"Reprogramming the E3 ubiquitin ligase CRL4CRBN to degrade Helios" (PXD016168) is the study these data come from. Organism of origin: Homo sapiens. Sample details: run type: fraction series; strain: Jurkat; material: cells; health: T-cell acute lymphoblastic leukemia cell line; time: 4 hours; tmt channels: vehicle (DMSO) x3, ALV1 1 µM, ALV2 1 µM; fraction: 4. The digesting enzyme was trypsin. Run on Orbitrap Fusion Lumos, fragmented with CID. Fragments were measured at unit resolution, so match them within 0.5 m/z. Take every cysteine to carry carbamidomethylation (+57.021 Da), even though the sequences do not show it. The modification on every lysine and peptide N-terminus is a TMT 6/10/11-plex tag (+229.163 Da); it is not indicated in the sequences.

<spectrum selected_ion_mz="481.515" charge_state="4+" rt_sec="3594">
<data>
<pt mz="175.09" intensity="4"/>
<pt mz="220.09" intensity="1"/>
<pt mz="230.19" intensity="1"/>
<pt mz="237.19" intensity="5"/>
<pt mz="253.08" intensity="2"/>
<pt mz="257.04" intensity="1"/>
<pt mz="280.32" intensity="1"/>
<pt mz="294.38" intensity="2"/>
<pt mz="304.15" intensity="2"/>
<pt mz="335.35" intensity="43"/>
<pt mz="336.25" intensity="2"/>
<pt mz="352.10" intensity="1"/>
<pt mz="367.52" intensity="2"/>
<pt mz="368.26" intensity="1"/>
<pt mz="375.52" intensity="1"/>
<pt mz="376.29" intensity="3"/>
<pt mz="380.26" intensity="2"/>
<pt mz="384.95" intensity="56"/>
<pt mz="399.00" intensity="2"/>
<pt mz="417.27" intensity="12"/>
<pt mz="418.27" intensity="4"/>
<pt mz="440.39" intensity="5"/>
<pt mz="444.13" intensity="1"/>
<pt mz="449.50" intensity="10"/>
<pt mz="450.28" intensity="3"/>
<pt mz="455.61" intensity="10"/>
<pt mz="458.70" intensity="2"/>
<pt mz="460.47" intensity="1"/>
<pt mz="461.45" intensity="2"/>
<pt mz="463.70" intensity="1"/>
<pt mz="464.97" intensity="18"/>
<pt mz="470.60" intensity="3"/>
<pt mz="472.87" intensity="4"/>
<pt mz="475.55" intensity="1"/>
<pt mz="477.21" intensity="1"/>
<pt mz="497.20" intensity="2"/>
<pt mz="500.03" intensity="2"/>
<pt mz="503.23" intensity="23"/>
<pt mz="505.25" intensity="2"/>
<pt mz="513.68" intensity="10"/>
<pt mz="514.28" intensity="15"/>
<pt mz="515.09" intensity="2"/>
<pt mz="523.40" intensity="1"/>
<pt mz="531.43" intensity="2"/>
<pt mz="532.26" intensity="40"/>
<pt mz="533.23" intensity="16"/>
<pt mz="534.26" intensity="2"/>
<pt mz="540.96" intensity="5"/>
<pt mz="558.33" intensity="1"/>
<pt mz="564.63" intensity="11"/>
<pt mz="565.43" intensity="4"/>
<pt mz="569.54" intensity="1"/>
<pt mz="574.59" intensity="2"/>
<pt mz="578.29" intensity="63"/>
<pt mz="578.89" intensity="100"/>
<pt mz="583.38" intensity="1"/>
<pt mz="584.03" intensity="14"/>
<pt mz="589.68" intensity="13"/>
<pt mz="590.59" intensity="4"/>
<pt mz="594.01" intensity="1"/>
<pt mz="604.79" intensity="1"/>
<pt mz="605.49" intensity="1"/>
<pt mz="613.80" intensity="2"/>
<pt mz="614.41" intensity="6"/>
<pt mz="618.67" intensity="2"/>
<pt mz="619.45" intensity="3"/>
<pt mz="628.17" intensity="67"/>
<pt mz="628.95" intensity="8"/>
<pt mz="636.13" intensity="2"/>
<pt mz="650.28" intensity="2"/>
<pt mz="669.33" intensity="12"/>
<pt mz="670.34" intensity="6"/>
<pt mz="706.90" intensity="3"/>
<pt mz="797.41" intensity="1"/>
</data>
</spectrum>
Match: KFYEEVHDLER [99%]
Share of listed intensity explained: 60%
Cleavages seen: 5 of 10
Peptide ends: one end was not made by the enzyme
Ion assignments:
y1	175.09
y3	417.27
y4	532.26
y5	669.33
y5++	335.35
y6++	384.95
b5++	578.29
b6++	628.17
b7+++	464.97
b8+++	503.23
b10+++	584.03
y7++ or b3++	449.50
y8++ or b4++	513.68
y3 isotope	418.27
y4 isotope	533.23
y5 isotope	670.34